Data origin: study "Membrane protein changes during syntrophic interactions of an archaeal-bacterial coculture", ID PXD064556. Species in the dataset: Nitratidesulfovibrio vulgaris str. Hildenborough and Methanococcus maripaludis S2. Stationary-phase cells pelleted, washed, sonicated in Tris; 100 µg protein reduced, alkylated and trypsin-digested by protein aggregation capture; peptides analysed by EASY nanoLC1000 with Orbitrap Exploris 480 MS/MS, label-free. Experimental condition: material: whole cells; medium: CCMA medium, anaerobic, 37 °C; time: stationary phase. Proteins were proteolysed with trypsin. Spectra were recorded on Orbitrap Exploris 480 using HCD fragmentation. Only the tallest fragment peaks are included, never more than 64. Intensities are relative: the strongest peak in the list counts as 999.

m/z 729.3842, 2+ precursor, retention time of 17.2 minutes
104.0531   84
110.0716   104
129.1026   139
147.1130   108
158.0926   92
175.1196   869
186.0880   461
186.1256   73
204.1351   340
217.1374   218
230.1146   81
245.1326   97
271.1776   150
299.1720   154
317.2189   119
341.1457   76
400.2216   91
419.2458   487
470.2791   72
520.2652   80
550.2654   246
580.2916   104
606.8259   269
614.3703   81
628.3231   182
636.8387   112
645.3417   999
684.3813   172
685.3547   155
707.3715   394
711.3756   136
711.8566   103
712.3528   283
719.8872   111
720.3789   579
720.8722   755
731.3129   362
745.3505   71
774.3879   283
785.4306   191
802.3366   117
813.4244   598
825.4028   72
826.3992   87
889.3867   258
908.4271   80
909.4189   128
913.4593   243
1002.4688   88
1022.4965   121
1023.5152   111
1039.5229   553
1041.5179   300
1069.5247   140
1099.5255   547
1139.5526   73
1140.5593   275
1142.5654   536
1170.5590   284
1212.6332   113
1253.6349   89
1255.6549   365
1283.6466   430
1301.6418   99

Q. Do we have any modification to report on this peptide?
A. None.

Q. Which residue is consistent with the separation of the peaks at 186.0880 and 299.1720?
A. Observed difference: 113.0840. Matching residue: leucine or isoleucine (L/I). Residue mass: 113.0841.

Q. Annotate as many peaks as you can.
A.
y1 +R	175.1196
y3 +ML	419.2458
y5 +PE	645.3417
y6 +E	774.3879
y10(2+)	636.8387
b2 +AN	186.0880
b3 +L	299.1720
b4 +T	400.2216
b6 +QR	684.3813
b7 +E	813.4244
b9 +PE	1039.5229
b9(2+)	520.2652
b10 +M	1170.5590
b11 +L	1283.6466
y5-NH3	628.3231
y7-NH3	913.4593
y8-NH3	1041.5179
y9-NH3	1142.5654
y10-NH3	1255.6549
y11-NH3(2+)	685.3547
b9-NH3	1022.4965
a2	158.0926
a3	271.1776
a7	785.4306
precursor-H2O(2+)	720.3789
precursor-NH3(2+)	720.8722
int ML-CO	217.1374
int TQ	230.1146
int ML	245.1326
imm. M	104.0531

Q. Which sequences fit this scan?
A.
1. ANLTQREPEMLR | almost certain